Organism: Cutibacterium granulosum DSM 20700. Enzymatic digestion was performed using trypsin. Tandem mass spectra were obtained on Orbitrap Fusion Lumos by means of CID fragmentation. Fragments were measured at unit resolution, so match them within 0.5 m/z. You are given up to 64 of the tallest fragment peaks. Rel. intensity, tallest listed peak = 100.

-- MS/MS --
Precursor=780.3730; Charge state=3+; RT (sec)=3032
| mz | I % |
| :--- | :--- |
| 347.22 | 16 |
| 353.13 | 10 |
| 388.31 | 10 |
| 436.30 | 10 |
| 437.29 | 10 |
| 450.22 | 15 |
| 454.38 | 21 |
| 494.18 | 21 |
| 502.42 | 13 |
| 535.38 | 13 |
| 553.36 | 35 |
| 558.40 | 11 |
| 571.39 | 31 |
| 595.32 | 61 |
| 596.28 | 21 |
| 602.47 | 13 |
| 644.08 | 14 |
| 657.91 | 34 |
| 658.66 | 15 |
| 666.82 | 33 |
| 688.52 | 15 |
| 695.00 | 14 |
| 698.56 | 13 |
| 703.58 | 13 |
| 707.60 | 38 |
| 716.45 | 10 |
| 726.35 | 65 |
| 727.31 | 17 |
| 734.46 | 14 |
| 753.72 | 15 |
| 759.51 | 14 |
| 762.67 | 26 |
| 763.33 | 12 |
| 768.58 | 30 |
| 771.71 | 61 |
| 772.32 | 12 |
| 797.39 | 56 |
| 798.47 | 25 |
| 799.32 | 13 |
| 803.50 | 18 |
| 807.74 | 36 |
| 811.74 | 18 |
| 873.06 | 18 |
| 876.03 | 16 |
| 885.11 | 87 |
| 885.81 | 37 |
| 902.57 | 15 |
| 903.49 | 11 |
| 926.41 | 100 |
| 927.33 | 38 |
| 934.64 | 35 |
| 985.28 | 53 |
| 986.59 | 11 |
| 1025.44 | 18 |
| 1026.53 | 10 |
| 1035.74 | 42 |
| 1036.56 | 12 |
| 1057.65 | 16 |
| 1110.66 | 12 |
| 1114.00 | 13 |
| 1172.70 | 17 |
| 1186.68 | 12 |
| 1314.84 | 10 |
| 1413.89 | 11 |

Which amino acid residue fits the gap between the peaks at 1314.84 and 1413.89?
That is a gap of 99.05, so it matches valine (V) (residue mass 99.07).

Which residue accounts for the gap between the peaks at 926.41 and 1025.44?
It works out to 99.03, which fits valine (V) (residue mass 99.07).

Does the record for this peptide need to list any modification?
Yes, the peptide carries oxidation on M18.

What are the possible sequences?
LGVTTVYVTHDQVEAMTM[Oxidation]GDR, almost certain

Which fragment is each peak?
347.22 y3 | 454.38 b5-H2O | 494.18 y4 | 553.36 b6-H2O | 571.39 b6 | 595.32 y5 | 596.28 y5 13C | 657.91 b12^2 | 698.56 b13-H2O^2 | 703.58 y12^2 | 707.60 b13^2 | 716.45 b7-H2O | 726.35 y6 | 727.31 y6 13C | 734.46 b7 | 753.72 y13^2 | 771.71 b14^2 | 797.39 y7 | 798.47 y7 13C | 803.50 y14^2 | 807.74 b15^2 | 873.06 b16^2 | 876.03 y15-H2O^2 | 885.11 y15^2 | 926.41 y8 | 927.33 y8 13C | 934.64 y16^2 or b9 | 985.28 y17^2 | 1025.44 y9 | 1026.53 y9 13C | 1035.74 y18^2 | 1114.00 y20^2 | 1186.68 b11 | 1314.84 b12 | 1413.89 b13

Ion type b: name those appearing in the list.
b6, b7, b11, b12, b13, b14, b15 and b16.

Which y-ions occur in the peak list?
y3, y4, y5, y6, y7, y8, y9, y12, y13, y14, y15, y17, y18 and y20.

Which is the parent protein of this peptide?
Sn-glycerol-3-phosphate ABC transporter ATP-binding protein (L860_07425, A0A9X5LT09), residues 185 to 205; it is shared, with other genes numbering 1.